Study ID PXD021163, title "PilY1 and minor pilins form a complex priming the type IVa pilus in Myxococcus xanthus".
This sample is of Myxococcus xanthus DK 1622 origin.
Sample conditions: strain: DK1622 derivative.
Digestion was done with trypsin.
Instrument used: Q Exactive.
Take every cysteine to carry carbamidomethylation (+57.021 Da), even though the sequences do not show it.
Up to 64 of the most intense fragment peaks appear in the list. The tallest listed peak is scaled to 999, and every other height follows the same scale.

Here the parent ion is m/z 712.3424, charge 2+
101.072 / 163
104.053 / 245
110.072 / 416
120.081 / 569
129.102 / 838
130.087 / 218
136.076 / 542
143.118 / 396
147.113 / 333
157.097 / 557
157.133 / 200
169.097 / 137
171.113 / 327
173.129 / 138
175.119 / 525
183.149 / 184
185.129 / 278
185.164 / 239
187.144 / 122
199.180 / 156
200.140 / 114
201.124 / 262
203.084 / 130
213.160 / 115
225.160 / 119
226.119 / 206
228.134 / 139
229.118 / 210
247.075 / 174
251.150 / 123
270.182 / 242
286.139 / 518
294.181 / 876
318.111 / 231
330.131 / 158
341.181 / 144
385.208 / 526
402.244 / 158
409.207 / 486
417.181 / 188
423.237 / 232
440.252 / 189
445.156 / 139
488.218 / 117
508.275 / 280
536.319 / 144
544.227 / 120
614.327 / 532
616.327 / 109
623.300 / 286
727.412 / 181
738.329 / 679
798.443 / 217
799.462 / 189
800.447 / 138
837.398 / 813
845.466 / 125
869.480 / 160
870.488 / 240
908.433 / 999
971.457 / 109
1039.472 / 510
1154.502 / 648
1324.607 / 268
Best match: VGLDMAVDDVDFK (0.99)
Modifications: none
Share of listed intensity explained: 63%
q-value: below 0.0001
Measured neutral mass: 1422.670 Da
Order taken from the database: none
Assigned peaks: y1 = 147.11; y2 = 294.18; y3 = 409.21; y4 = 508.28; y5 = 623.30; y6 = 738.33; y7 = 837.40; y8 = 908.43; y9 = 1039.47; y10 = 1154.50; y12 = 1324.61; b2 = 157.10; b3 = 270.18; b4 = 385.21; y1-17 = 130.09; a2 = 129.10; GL-28 internal = 143.12; GL internal = 171.11; LD-28 internal = 201.12; MA internal = 203.08; LD internal = 229.12; DM internal = 247.08; GLD internal = 286.14; DMA internal = 318.11; VDD internal = 330.13; GLDM internal = 417.18; DDVD internal = 445.16; Imm-M = 104.05; Imm-F = 120.08
Apparently also in the isolation window: IHTLAPQTVSTLAAIPDQVR/3 at m/z 711.07, with y1 = 175.12; b2 = 251.15; y3 = 402.24; b5 = 536.32; y5 = 614.33; y6 = 727.41; y7 = 798.44; y8 = 869.48